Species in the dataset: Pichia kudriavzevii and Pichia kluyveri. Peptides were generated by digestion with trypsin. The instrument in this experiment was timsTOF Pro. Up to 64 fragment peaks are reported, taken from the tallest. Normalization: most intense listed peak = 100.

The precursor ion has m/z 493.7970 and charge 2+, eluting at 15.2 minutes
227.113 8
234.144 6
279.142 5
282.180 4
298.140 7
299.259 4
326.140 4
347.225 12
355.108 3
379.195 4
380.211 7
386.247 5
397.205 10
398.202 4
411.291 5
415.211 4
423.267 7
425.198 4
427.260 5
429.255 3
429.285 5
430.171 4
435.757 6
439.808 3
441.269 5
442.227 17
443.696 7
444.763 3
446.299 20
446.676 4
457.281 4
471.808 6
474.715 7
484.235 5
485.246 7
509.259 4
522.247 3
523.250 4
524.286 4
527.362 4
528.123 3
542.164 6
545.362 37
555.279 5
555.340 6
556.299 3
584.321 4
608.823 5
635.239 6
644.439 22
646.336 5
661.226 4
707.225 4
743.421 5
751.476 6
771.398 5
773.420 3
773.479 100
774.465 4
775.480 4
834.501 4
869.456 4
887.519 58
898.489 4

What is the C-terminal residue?
K = lysine.

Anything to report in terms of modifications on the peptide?
No.

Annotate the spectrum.
  234.144 y2
  347.225 y3
  446.299 y4
  545.362 y5
  644.439 y6
  773.479 y7
  887.519 y8
  442.227 b4
  527.362 y5-18
  435.757 y8-17^2
  326.140 b3-17
  425.198 b4-17

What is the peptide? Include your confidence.
VNEVVVISK
How sure: firm

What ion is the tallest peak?
What appears at m/z 773.479 is y7, namely the last 7 residues (EVVVISK), charge 1+.